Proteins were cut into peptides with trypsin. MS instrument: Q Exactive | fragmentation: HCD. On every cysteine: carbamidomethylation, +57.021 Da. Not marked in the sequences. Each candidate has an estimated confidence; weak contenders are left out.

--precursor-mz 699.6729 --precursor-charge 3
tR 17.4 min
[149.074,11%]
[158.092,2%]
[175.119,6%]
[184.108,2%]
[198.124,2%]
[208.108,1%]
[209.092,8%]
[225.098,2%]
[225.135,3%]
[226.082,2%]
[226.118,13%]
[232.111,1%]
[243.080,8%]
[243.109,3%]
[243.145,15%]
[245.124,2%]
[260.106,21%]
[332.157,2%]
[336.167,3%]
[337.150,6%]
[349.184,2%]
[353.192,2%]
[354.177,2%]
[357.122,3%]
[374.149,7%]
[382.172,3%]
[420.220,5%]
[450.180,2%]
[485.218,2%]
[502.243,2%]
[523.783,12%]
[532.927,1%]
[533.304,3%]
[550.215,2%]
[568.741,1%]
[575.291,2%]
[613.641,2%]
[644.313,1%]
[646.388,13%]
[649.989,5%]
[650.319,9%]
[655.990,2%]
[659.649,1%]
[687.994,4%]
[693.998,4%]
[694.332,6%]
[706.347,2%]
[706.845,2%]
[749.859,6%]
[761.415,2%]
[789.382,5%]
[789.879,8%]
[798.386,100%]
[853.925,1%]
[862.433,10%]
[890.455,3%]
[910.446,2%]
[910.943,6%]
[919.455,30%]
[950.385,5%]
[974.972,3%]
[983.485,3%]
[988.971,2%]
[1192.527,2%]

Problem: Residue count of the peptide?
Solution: Its length is 18 residues.

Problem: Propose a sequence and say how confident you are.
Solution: MQNKPSSYDREDLLASSR - 99%

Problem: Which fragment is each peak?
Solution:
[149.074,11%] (?)
[158.092,2%] (y1-NH3)
[175.119,6%] (y1)
[184.108,2%] (?)
[198.124,2%] (?)
[208.108,1%] (?)
[209.092,8%] (?)
[225.098,2%] (?)
[225.135,3%] (?)
[226.082,2%] (?)
[226.118,13%] (?)
[232.111,1%] (a2)
[243.080,8%] (b2-NH3)
[243.109,3%] (internal-QN)
[243.145,15%] (internal-NK)
[245.124,2%] (y2-NH3)
[260.106,21%] (b2)
[332.157,2%] (y3-NH3)
[336.167,3%] (?)
[337.150,6%] (?)
[349.184,2%] (y3)
[353.192,2%] (?)
[354.177,2%] (?)
[357.122,3%] (b3-NH3)
[374.149,7%] (b3)
[382.172,3%] (?)
[420.220,5%] (y4)
[450.180,2%] (?)
[485.218,2%] (b4-NH3)
[502.243,2%] (b4)
[523.783,12%] (y9++)
[532.927,1%] (?)
[533.304,3%] (y5)
[550.215,2%] (internal-PSSYD)
[568.741,1%] (?)
[575.291,2%] (y15+++)
[613.641,2%] (?)
[644.313,1%] (?)
[646.388,13%] (y6)
[649.989,5%] (?)
[650.319,9%] (?)
[655.990,2%] (y17+++)
[659.649,1%] (?)
[687.994,4%] (?)
[693.998,4%] (p-NH3+++)
[694.332,6%] (p-NH3+++ M+1)
[706.347,2%] (y12++)
[706.845,2%] (y12++ M+1)
[749.859,6%] (y13++)
[761.415,2%] (y7)
[789.382,5%] (y14-H2O++)
[789.879,8%] (y14-NH3++)
[798.386,100%] (y14++)
[853.925,1%] (y15-NH3++)
[862.433,10%] (y15++)
[890.455,3%] (y8)
[910.446,2%] (y16-H2O++)
[910.943,6%] (y16-NH3++)
[919.455,30%] (y16++)
[950.385,5%] (?)
[974.972,3%] (y17-NH3++)
[983.485,3%] (y17++)
[988.971,2%] (?)
[1192.527,2%] (?)